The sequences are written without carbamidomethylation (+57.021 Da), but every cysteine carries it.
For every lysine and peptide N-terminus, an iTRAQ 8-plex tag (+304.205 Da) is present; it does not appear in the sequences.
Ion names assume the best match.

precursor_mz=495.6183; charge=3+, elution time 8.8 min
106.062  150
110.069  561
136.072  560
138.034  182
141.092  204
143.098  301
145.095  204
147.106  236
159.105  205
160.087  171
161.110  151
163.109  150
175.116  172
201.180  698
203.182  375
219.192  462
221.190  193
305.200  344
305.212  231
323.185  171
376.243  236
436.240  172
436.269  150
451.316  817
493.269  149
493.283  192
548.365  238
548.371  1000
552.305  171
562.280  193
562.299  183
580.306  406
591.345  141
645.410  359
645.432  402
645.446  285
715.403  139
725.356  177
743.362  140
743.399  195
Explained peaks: 451.316 [y1], 548.371 [y2], 645.432 [y3], 493.269 [b2], 580.306 [b3], 743.362 [b4], 562.299 [b3-H2O], 725.356 [b4-H2O], 552.305 [a3], 305.212 [cleaved tag]
Peptide call: MGSYPPPK (prob. 0.99)
Calculated monoisotopic mass: 1483.8318 Da; Matched intensity: 32%; Cleavages seen: 6 of 7; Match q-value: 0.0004; Protein match: Enoyl reductase (ER) domain-containing protein (Ahy_A10g051034, A0A445BBA7); Protein positions: 94-101; Precursor neutral mass: 1483.833 Da; Order not shown by the fragments: M1-G2

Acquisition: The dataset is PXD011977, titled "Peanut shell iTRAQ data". The biological source of the sample is Arachis hypogaea. The peptides come from proteins digested with trypsin. Instrument: TripleTOF 5600.